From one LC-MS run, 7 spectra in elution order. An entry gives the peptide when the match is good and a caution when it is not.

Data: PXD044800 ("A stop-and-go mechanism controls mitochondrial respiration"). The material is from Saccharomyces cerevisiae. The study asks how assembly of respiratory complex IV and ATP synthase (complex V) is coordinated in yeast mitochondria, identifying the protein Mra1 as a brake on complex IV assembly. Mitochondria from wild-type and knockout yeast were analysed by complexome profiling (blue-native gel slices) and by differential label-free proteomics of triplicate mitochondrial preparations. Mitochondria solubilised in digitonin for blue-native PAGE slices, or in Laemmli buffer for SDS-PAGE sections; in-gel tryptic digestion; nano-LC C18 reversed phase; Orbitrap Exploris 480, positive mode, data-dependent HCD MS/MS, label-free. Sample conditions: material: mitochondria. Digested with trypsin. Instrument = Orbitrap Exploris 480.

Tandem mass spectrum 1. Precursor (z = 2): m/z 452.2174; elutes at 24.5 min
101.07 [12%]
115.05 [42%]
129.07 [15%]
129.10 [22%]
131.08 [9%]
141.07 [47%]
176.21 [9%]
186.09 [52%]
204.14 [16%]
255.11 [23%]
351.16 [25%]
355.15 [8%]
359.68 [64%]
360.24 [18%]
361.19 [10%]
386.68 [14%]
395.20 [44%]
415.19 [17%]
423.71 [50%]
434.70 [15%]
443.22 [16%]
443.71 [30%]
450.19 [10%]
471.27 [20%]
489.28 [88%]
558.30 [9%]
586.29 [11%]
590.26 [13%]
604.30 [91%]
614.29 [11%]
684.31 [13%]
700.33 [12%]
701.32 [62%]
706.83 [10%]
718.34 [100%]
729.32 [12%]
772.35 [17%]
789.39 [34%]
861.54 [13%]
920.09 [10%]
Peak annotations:
y5 604.30
y6 718.34
y6^2 359.68
y7 789.39
y7^2 395.20
b2 186.09
b7 729.32
y5-18 586.29
y6-17 701.32
y6-17^2 351.16
y7-17 772.35
y7-17^2 386.68
prec-17^2 443.71
Leading candidate: NANLN(deam)NSR - 0.60; or NANLNN(deam)SR - 0.20; or NANN(deam)LNSR - 0.05

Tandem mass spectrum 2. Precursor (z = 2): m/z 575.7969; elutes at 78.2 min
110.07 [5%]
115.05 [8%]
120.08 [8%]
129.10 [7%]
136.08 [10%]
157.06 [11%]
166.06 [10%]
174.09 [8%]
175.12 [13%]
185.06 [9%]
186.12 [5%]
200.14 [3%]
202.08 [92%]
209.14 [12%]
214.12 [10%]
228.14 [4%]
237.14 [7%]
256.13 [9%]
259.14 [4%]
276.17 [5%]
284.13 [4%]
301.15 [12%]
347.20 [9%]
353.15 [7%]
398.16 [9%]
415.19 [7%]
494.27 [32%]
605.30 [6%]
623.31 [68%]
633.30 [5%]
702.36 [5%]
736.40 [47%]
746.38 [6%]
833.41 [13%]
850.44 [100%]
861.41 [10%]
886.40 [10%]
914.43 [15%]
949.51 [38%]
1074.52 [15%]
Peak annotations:
y1 175.12
y2 276.17
y3 347.20
y4 494.27
y5 623.31
y6 736.40
y7 850.44
y8 949.51
b2 202.08
b3 301.15
b4 415.19
y2-17 259.14
y5-18 605.30
y7-17 833.41
b2-17 185.06
b3-17 284.13
b4-17 398.16
a2 174.09
int NV-28 186.12
int NI-28 200.14
int NV 214.12
int NI 228.14
immonium F 120.08
Leading candidate: SNVNIEFATR - 0.99
Cleavages seen: 8 of 9

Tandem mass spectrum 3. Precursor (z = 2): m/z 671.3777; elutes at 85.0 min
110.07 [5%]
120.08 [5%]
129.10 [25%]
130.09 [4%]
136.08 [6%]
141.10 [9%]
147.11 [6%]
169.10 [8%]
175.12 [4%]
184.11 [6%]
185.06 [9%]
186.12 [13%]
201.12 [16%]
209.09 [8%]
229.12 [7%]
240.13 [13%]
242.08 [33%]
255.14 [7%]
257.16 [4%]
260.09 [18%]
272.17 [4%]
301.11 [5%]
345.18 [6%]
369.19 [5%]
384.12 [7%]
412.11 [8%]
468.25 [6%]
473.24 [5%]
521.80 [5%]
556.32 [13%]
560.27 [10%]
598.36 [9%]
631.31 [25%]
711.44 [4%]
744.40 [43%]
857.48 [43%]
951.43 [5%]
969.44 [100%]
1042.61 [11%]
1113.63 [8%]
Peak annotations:
y1 175.12
y4 473.24
y5 560.27
y6 631.31
y7 744.40
y8 857.48
y9 1042.61
y9^2 521.80
y10 1113.63
b2 229.12
b5 598.36
b6 711.44
y3-17 369.19
b4-17 468.25
a2 201.12
Leading candidate: DIAK(cam)ILASSPNR - 0.90
Cleavages seen: 8 of 11

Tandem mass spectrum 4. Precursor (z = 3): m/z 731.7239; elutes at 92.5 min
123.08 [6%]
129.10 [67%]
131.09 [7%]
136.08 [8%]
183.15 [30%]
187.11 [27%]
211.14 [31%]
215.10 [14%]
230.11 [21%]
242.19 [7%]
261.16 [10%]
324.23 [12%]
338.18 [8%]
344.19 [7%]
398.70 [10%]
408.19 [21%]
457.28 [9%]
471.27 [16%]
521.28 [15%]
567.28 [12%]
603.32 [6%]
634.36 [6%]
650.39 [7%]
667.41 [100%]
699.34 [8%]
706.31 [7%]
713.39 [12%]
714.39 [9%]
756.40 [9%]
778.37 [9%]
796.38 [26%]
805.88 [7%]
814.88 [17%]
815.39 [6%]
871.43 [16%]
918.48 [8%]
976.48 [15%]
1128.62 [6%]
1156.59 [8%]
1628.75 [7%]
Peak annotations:
y2 230.11
y6 699.34
y7 796.38
y7^2 398.70
y15 1628.75
y15^2 814.88
y16^2 871.43
y18^2 976.48
b2 242.19
b17^2 918.48
y7-18 778.37
y15-18^2 805.88
int IPL 324.23
int PPEDK 567.28
Leading candidate: KIPLLGPTLED(-h2o)HTPPEDKPN - 0.10; or KIPLLGPT(-h2o)LEDHTPPEDKPN - 0.10; or KIPLLGPTLEDHT(-h2o)PPEDKPN - 0.10; or KIPLLGPTLE(-h2o)DHTPPEDKPN - 0.05
Positional isomers that this scan does not fully resolve.

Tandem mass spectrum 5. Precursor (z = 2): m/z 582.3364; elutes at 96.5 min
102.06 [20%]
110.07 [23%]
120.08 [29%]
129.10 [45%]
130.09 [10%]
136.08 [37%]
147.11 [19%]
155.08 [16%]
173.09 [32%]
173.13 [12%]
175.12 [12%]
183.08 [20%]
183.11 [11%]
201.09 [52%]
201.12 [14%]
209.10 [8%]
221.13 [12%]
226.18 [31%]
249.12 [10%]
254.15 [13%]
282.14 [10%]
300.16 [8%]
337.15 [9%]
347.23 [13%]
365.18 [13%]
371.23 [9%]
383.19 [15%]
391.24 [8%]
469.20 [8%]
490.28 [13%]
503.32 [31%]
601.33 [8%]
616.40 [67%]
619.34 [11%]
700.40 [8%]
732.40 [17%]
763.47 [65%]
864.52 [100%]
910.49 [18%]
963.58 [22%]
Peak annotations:
y1 147.11
y3 347.23
y4 503.32
y5 616.40
y6 763.47
y7 864.52
y8 963.58
b2 201.09
b3 300.16
y1-18 129.10
y1-17 130.09
b2-18 183.08
b3-18 282.14
b4-18 383.19
a1 102.06
a2 173.09
int VT-28 173.13
int VT-18 183.11
int VT 201.12
int TF-28 221.13
int TF 249.12
int LK(fo)T 371.23
immonium F 120.08
Leading candidate: EAVTFLK(fo)TVK - 0.90
Cleavages seen: 7 of 9

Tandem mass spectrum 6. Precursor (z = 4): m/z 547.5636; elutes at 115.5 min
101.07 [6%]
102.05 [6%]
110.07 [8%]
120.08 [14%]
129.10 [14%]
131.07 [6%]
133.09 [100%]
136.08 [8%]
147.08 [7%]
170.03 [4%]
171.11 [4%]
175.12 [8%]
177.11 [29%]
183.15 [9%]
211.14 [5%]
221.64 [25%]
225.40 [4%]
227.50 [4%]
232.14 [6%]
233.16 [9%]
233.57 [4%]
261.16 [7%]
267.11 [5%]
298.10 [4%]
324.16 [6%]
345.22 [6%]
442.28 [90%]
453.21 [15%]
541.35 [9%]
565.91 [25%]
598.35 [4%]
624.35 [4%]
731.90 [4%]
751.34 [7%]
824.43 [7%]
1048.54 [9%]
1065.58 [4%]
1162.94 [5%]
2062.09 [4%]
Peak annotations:
y1 175.12
y2 232.14
y3 345.22
y4 442.28
y4^2 221.64
y5 541.35
b3 324.16
b4 453.21
b10 1048.54
b12^2 624.35
immonium Q 101.07
immonium E 102.05
immonium H 110.07
Leading candidate: SVHEPVQTGLKAVDALVPIGR at M+1 - 0.90
Cleavages seen: 9 of 20

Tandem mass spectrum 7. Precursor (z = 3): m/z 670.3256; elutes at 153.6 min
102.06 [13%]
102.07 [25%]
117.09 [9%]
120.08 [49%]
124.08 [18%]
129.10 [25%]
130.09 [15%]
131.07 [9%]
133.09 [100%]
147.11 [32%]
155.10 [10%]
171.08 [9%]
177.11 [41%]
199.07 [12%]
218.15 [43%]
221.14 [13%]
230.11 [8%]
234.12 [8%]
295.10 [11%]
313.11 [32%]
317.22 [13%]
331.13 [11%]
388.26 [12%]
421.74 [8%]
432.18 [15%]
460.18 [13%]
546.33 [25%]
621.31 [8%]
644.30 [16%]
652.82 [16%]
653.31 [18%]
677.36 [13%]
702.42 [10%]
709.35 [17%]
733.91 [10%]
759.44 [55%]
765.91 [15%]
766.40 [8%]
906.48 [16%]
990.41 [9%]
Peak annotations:
y1 147.11
y2 218.15
y3 317.22
y4 388.26
y6 546.33
y8 702.42
y9 759.44
y10 906.48
y13^2 653.31
y15^2 766.40
b3 331.13
b8 990.41
y1-18 129.10
y1-17 130.09
y13-64^2 621.31
y13-18^2 644.30
b2-18 199.07
b3-18 313.11
b4-18 460.18
a1 102.06
int SAA 230.11
immonium F 120.08
Leading candidate: ESNFLIDFLM(ox)GGVSAAVAK, carrying an aluminium ion in place of three protons (+23.958 Da) at an undetermined site - 0.90